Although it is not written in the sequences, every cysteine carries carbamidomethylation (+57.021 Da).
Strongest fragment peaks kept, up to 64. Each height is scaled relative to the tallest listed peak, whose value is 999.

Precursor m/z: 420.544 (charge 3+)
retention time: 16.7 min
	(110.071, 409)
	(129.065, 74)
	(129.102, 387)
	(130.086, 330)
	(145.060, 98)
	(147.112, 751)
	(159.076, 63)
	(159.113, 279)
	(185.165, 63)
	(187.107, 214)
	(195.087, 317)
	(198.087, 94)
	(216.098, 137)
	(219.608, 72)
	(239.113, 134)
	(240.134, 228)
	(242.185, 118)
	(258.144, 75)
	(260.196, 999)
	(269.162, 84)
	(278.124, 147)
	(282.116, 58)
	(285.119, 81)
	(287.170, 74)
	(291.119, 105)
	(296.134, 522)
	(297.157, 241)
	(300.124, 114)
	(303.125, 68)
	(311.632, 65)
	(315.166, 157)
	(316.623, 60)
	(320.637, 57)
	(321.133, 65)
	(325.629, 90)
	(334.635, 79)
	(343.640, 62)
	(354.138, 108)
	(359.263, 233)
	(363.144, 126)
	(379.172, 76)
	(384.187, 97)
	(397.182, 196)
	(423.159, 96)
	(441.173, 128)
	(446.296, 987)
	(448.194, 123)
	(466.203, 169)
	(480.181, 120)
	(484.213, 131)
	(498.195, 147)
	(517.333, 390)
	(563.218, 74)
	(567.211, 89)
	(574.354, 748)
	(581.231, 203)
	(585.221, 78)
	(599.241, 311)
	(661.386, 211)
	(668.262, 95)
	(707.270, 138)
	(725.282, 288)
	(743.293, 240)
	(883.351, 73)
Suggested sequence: TGHTSDSGASVIK
P(correct): 99%
Other possibilities: none close
Modifications: none; Calculated mass: 1258.6153 Da; Share of listed intensity explained: 83%; Bonds covered: 11 of 12; Order not fixed by the main ion series: T1-G2
Peak assignments:
	(110.071, 409) "Imm-H"
	(129.065, 74) "int(GA)"
	(129.102, 387) "y1-H2O"
	(130.086, 330) "y1-NH3"
	(145.060, 98) "int(SG)"
	(147.112, 751) "y1"
	(159.076, 63) "b2"
	(159.113, 279) "int(SV-CO)"
	(185.165, 63) "?"
	(187.107, 214) "int(SV)"
	(195.087, 317) "int(GH)"
	(198.087, 94) "int(SGA-H2O)"
	(216.098, 137) "int(SGA)"
	(219.608, 72) "?"
	(239.113, 134) "int(HT)"
	(240.134, 228) "int(ASV-H2O)"
	(242.185, 118) "y2-H2O"
	(258.144, 75) "int(ASV)"
	(260.196, 999) "y2"
	(269.162, 84) "?"
	(278.124, 147) "b3-H2O"
	(282.116, 58) "?"
	(285.119, 81) "?"
	(287.170, 74) "?"
	(291.119, 105) "b6-H2O 2+"
	(296.134, 522) "b3"
	(297.157, 241) "?"
	(300.124, 114) "b6 2+"
	(303.125, 68) "?"
	(311.632, 65) "?"
	(315.166, 157) "int(GASV)"
	(316.623, 60) "?"
	(320.637, 57) "?"
	(321.133, 65) "?"
	(325.629, 90) "?"
	(334.635, 79) "b7-H2O 2+"
	(343.640, 62) "b7 2+"
	(354.138, 108) "?"
	(359.263, 233) "y3"
	(363.144, 126) "b8-H2O 2+"
	(379.172, 76) "b4-H2O"
	(384.187, 97) "?"
	(397.182, 196) "b4"
	(423.159, 96) "?"
	(441.173, 128) "int(HTSD)"
	(446.296, 987) "y4"
	(448.194, 123) "?"
	(466.203, 169) "b5-H2O"
	(480.181, 120) "?"
	(484.213, 131) "b5"
	(498.195, 147) "?"
	(517.333, 390) "y5"
	(563.218, 74) "?"
	(567.211, 89) "?"
	(574.354, 748) "y6"
	(581.231, 203) "b6-H2O"
	(585.221, 78) "?"
	(599.241, 311) "b6"
	(661.386, 211) "y7"
	(668.262, 95) "b7-H2O"
	(707.270, 138) "?"
	(725.282, 288) "b8-H2O"
	(743.293, 240) "b8"
	(883.351, 73) "b10-H2O"

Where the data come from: Recorded for this sample: run type: standard. Fragmentation by HCD. Sample: chemically synthesised peptides.